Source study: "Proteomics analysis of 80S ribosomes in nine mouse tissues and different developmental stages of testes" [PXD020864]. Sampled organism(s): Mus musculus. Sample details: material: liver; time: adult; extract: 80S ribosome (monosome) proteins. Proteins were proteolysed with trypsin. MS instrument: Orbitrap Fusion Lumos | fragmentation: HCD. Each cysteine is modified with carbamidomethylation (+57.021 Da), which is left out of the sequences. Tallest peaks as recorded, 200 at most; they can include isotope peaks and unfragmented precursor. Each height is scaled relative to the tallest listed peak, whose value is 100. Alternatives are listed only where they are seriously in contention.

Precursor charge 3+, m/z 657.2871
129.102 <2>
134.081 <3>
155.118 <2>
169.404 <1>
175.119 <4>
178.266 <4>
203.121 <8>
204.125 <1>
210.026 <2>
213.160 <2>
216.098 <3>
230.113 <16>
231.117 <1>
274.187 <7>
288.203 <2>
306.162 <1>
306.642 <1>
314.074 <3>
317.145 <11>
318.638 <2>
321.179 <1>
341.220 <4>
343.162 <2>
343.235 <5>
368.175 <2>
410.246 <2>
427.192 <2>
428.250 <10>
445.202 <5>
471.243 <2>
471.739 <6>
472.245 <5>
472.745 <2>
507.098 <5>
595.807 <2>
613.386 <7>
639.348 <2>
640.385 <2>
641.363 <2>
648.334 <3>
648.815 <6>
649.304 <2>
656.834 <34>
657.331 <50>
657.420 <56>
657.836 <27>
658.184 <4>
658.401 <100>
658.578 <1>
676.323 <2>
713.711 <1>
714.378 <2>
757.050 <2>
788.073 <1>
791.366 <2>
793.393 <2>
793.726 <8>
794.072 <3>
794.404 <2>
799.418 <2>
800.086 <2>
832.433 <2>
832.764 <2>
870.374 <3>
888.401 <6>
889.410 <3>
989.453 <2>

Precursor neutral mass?
Multiplying (m/z − 1.00728) by 3 gives a neutral mass of 1968.839 Da.

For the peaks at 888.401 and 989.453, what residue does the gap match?
Taking the difference yields 101.052, in agreement with threonine (T), residue mass 101.048.

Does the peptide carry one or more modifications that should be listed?
Nope.

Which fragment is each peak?
175.12	y1
274.19	y2
676.32	y6
888.40	y8
989.45	y9
870.37	y15++
368.18	b3
203.12	a2
204.13	a2 M+1
889.41	y8 M+1

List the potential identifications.
#1 VMHTQCHSTPDSAEDVR: 0.99

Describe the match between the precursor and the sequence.
By calculation the m/z is 657.2879, which means an error of -1.2 ppm.

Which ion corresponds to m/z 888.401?
Assignment for m/z 888.401: y8, i.e. the last 8 residues (PDSAEDVR), charge 1+.

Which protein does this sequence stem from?
Alpha-2-HS-glycoprotein (Ahsg, P29699), residues 127 to 143.

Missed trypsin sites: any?
No.